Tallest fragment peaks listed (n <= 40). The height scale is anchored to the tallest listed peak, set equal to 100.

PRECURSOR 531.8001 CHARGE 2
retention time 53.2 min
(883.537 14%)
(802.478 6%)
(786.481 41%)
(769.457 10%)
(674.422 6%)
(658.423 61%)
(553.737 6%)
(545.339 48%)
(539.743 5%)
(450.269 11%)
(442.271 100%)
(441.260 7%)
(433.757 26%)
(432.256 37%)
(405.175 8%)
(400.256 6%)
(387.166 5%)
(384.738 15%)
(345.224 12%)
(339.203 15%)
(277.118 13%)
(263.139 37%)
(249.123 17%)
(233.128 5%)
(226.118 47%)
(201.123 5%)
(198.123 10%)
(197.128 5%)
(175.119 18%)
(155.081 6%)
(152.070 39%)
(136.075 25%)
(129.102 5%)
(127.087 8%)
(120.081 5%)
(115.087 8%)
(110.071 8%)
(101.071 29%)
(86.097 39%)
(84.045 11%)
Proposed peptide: YP[Oxidation]QLLSGIR, 30% / another sequence or form, 70%
Peak annotations: 84.045 -> imm Q-NH3 | 86.097 -> imm L/I | 101.071 -> imm Q | 136.075 -> imm Y | 175.119 -> y1 | 201.123 -> LS internal | 249.123 -> a2 | 277.118 -> b2 | 345.224 -> y3 | 384.738 -> y7-H2O(2+) | 387.166 -> b3-H2O | 405.175 -> b3 | 432.256 -> y4 | 441.260 -> y8-H2O(2+) | 450.269 -> y8(2+) | 545.339 -> y5 | 658.423 -> y6 | 769.457 -> y7-NH3 | 786.481 -> y7

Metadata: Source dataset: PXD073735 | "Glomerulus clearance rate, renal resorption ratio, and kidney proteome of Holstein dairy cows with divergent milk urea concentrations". This one is from Bos taurus. The sample: strain: German Holstein; material: kidney cortex and medulla; medium: total mixed ration, 15% crude protein. The protease used was trypsin. Analysis was carried out on Q Exactive HF.